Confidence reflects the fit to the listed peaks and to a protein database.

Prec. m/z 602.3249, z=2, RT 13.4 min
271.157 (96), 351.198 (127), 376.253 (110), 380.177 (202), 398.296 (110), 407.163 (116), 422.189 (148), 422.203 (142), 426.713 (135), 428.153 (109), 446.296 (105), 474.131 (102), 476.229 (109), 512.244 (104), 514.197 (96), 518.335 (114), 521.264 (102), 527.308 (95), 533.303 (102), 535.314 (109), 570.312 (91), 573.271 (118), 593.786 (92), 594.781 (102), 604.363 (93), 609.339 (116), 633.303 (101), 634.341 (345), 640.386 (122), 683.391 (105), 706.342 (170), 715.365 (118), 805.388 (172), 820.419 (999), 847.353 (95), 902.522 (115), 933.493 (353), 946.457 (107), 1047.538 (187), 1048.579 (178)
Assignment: (cam)-VNLWLVC(cam)SR - good, 85%
Chemical formula: C53H86N16O14S
Bond coverage: 6 of 8
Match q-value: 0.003
Fragment assignments:
271.157 96 ?
351.198 127 ?
376.253 110 ?
380.177 202 ?
398.296 110 ?
407.163 116 ?
422.189 148 y3
422.203 142 ?
426.713 135 ?
428.153 109 ?
446.296 105 ?
474.131 102 ?
476.229 109 ?
512.244 104 ?
514.197 96 ?
518.335 114 ?
521.264 102 y4
527.308 95 ?
533.303 102 ?
535.314 109 ?
570.312 91 b4
573.271 118 ?
593.786 92 ?
594.781 102 ?
604.363 93 ?
609.339 116 ?
633.303 101 ?
634.341 345 y5
640.386 122 ?
683.391 105 b5
706.342 170 ?
715.365 118 ?
805.388 172 ?
820.419 999 y6
847.353 95 ?
902.522 115 ?
933.493 353 y7
946.457 107 ?
1047.538 187 y8
1048.579 178 ?

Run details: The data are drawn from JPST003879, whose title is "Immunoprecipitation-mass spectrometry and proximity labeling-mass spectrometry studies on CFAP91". Organism(s): Mus musculus. Conditions of this sample: method: nanoLC-MS/MS, timsTOF Pro. Enzyme: trypsin.